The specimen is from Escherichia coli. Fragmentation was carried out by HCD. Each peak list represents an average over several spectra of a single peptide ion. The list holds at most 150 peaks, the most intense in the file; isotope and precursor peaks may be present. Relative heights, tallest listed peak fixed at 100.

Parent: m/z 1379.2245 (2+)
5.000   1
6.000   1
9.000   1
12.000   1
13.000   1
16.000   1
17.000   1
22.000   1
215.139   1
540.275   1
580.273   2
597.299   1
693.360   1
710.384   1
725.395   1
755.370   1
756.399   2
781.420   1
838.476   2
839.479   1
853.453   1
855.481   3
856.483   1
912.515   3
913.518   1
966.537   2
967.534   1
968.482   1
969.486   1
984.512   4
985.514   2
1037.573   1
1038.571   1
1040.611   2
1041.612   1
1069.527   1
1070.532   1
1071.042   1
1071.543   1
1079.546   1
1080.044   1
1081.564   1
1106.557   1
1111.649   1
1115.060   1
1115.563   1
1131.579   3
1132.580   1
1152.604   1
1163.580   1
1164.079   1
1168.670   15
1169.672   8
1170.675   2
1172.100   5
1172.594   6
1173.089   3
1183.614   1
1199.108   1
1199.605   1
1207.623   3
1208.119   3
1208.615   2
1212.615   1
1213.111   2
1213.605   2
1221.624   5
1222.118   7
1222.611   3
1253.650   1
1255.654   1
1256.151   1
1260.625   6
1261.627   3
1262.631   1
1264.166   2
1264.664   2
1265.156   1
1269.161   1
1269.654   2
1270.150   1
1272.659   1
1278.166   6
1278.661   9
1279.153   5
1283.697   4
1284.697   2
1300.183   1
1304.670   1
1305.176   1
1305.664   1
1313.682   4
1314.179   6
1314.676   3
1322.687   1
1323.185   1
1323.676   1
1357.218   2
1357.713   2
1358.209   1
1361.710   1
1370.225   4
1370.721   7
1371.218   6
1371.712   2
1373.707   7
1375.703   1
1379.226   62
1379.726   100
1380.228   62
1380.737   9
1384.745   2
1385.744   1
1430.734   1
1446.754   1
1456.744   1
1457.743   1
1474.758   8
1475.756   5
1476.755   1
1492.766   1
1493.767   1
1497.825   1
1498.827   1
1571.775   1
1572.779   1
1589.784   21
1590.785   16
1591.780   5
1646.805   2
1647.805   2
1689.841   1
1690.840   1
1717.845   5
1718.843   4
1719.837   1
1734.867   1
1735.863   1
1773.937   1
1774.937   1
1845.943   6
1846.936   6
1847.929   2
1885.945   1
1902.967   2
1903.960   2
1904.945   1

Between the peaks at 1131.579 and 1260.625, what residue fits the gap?
Subtraction gives 129.046, which matches the residue mass of glutamate (E) (129.043).

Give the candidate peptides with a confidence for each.
TLAEGQRVEFEITN[Deamidated]GAKGPSAANVIAL
Match confidence: 98%
Alternative assignments: none found

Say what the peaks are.
1379.726: prec²⁺+i
1379.226: prec²⁺
1380.228: prec²⁺+2i
1589.784: b14
1590.785: b14+i
1168.670: y13
1278.661: b25²⁺+i
1380.737: prec²⁺+3i
1169.672: y13+i
1474.758: b13
1373.707: b12
1370.721: prec-H2O²⁺+i
1222.118: b24²⁺+i
1845.943: b17
1278.166: b25²⁺
1846.936: b17+i
1260.625: b11
1371.218: prec-H2O²⁺+2i
1314.179: b26²⁺+i
1475.756: b13+i
1279.153: b25²⁺+2i
1221.624: b24²⁺
1717.845: b16
1591.780: b14+2i
984.512: b9
1313.682: b26²⁺
1283.697: y14
1370.225: prec-H2O²⁺
1718.843: b16+i
1222.611: b24²⁺+2i
1314.676: b26²⁺+2i
912.515: y10
1261.627: b11+i
1131.579: b10
1284.697: y14+i
1646.805: b15
1902.967: b18
1371.712: prec-H2O²⁺+3i
1040.611: y11
1903.960: b18+i
1384.745: y15
1847.929: b17+2i
1269.654: b25-NH3²⁺
1213.111: b24-NH3²⁺
1647.805: b15+i
1170.675: y13+2i
985.514: b9+i
756.399: b7
1213.605: b24-NH3²⁺+i
838.476: y9-NH3
1476.755: b13+2i
1115.563: b22²⁺+i
1270.150: b25-NH3²⁺+i
913.518: y10+i
1115.060: b22²⁺
1385.744: y15+i
1132.580: b10+i
1719.837: b16+2i
1456.744: b13-H2O
1497.825: y16
1041.612: y11+i
1305.176: b26-H2O²⁺+i
1212.615: b24-H2O²⁺
1269.161: b25-H2O²⁺
1773.937: y18
1163.580: b23-NH3²⁺
1457.743: b13-H2O+i
1079.546: b21²⁺
1305.664: b26-H2O²⁺+2i
1689.841: a16
1111.649: y12
1498.827: y16+i
540.275: internal PSAANV
1080.044: b21²⁺+i
1262.631: b11+2i
1774.937: y18+i
1164.079: b23-NH3²⁺+i
1106.557: b22-NH3²⁺
1304.670: b26-H2O²⁺
1904.945: b18+2i
1446.754: a13
1571.775: b14-H2O
1690.840: a16+i
1572.779: b14-H2O+i
215.139: b2
1885.945: b18-NH3
839.479: y9-NH3+i